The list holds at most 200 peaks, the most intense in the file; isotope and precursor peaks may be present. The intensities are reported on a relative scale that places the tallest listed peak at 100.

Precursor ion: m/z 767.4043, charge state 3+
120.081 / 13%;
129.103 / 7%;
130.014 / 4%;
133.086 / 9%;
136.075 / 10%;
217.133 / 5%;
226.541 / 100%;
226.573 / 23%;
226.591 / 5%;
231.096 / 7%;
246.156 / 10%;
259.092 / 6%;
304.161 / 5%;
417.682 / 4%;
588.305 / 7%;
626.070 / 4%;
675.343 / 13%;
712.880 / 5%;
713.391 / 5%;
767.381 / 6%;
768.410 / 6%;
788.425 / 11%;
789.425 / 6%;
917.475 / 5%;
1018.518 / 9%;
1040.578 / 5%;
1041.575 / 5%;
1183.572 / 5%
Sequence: VAKLEGDIVDLETEISNLDAR
Conf.: 90%
Precursor error: +0.2 ppm
Intensity explained: 25%
Backbone bonds with an ion: 8 of 20
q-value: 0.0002
Measured neutral mass: 2299.191 Da
Ions assigned: 246.156 -> y2 +AR, 588.305 -> y5 +NLD, 675.343 -> y6 +S, 788.425 -> y7 +I, 917.475 -> y8 +E, 1018.518 -> y9 +T, 713.391 -> b7, 1040.578 -> b10 +IVD, 789.425 -> y7 iso1, 1041.575 -> b10 iso1

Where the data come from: Organism: Fomitopsis pinicola. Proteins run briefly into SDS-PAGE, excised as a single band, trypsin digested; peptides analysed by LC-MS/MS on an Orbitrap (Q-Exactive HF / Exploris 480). The proteins were cleaved with trypsin. MS used: Orbitrap Exploris 480.